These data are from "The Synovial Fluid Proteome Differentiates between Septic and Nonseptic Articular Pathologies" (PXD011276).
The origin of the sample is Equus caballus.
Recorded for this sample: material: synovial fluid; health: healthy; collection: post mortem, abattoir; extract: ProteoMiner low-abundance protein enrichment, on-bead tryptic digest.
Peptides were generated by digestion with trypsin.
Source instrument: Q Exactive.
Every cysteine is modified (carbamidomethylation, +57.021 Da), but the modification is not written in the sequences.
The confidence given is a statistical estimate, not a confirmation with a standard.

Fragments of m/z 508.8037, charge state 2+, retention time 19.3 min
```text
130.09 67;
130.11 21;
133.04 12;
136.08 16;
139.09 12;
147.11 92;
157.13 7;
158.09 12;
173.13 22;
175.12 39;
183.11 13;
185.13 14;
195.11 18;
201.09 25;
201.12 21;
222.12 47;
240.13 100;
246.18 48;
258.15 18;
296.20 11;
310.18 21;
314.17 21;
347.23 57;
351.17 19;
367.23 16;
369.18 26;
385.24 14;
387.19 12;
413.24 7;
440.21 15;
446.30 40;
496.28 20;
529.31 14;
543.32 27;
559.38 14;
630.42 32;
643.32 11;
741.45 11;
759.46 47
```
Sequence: EKEAIVTVK (0.99)
Chemical formula: C45H81N11O15 | Calculated monoisotopic mass: 1015.5914 Da | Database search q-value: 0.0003 | Protein: Pregnancy zone protein (LOC100061763, F6REX3) | Location: 1278-1286 | Protein's organism: Equus caballus | Neutral mass: 1015.593 Da | Order taken from the database: E1-K2
Peak assignments: 130.09 y1-17, 147.11 y1, 157.13 internal-AI-28, 173.13 internal-VT-28, 183.11 internal-VT-18, 185.13 internal-AI, 201.09 internal-EA, 201.12 internal-VT, 240.13 b2-18, 246.18 y2, 258.15 b2, 314.17 internal-EAI, 347.23 y3, 369.18 b3-18, 385.24 internal-AIVT, 387.19 b3, 413.24 internal-EAIV, 440.21 b4-18, 446.30 y4, 559.38 y5, 630.42 y6, 741.45 y7-18, 759.46 y7